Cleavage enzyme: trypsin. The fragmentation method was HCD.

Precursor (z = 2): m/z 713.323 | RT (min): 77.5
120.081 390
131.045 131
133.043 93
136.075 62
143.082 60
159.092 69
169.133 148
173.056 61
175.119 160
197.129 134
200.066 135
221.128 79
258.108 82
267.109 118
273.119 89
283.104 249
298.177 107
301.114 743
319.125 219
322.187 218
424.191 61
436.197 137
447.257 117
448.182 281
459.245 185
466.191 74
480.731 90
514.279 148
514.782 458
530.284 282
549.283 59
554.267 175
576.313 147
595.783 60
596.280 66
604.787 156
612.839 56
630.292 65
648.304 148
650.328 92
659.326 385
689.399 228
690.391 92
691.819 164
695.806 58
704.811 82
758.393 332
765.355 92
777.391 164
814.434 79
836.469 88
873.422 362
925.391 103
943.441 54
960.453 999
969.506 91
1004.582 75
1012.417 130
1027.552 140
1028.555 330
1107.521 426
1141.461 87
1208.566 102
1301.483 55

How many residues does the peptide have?
Its length is 12 residues.

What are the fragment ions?
ion	m/z
y8	960.453
b3-H2O	301.114
y9	1107.521
Imm-F	120.081
y5	659.326
y7	873.422
y6	758.393
y4	530.284
b4-H2O	448.182
b3	319.125
y2	322.187
y3	459.245
y9^2	554.267
y1	175.119
y10^2	604.787
y11^2	648.304
b2-H2O	200.066
b1	131.045
y10	1208.566
y8^2	480.731
p-NH3^2	704.811
b4	466.191
y10-NH3^2	596.280
y10-H2O^2	595.783

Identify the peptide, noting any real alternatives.
(+43.01)-SSTFSDVEAHFR
Reliability: 0.99
Runners-up: none in contention